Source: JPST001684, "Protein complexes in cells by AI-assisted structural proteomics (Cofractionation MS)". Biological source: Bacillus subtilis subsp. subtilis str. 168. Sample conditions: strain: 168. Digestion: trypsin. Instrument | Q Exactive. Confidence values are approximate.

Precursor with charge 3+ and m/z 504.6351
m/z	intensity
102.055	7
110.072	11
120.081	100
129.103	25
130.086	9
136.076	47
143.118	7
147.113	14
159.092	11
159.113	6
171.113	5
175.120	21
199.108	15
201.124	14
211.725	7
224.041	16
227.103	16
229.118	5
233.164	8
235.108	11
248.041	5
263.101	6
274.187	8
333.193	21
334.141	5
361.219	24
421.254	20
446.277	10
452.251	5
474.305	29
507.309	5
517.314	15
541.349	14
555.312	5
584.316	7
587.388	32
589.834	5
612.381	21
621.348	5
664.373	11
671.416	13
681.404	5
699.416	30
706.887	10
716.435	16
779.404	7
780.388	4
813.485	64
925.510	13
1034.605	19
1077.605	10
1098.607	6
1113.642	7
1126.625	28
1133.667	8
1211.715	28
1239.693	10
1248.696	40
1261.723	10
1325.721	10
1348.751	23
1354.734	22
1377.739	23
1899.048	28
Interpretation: RTLLGASPELLVSR, 99%
Modifications: none; Molecular formula: C66H118N20O20; Calculated monoisotopic mass: 1510.8831 Da; Share of listed intensity explained: 27%; Cleavages seen: 8 of 13; Source protein: Isochorismate synthase DhbC (dhbC, P45744); Protein positions: 193-206; Observed mass: 1510.883 Da
Fragment ions:
175.120: y(1)
361.219: y(3)
474.305: y(4)
587.388: y(5)
716.435: y(6)
813.485: y(7)
541.349: b(5)
612.381: b(6)
699.416: b(7)
925.510: b(9)
681.404: b(7)-H2O
1133.667: b(11)-H2O
102.055: imm. E